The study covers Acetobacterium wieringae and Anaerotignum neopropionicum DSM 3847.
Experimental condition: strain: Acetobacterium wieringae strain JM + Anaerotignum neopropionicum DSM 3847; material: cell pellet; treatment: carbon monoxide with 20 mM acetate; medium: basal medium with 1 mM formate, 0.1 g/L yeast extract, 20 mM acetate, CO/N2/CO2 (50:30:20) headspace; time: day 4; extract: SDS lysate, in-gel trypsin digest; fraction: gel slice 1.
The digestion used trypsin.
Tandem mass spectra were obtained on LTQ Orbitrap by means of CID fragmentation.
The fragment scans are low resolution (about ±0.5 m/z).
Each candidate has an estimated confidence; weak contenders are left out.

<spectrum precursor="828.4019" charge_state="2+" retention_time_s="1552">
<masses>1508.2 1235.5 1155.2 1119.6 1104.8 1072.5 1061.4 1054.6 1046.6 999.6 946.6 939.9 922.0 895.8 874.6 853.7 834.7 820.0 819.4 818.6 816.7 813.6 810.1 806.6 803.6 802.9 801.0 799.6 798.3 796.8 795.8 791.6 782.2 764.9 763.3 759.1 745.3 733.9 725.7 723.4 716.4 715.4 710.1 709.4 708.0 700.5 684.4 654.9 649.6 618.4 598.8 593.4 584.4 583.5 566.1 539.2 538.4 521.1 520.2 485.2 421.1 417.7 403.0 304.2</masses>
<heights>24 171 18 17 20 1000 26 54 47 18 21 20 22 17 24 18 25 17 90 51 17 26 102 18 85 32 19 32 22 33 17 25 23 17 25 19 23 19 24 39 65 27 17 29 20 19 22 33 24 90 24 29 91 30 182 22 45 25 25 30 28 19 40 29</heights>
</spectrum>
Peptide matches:
- GYTVYPTASPSDLER (0.99)
Modifications: none | Matched intensity: 58% | Cleavages seen: 5 of 14 | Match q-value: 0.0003 | Measured neutral mass: 1654.789 Da | Residues whose order the peaks leave open: G1-V4, P6-T7, P10-R15
Ions assigned: y10 1072.5, b5-H2O 566.1, y11 1235.5, b5 584.4, y11 2+ 618.4, p-H2O 2+ 819.4, y7 803.6, y6 716.4, y10-H2O 1054.6, b4 421.1, y8 874.6, b7 782.2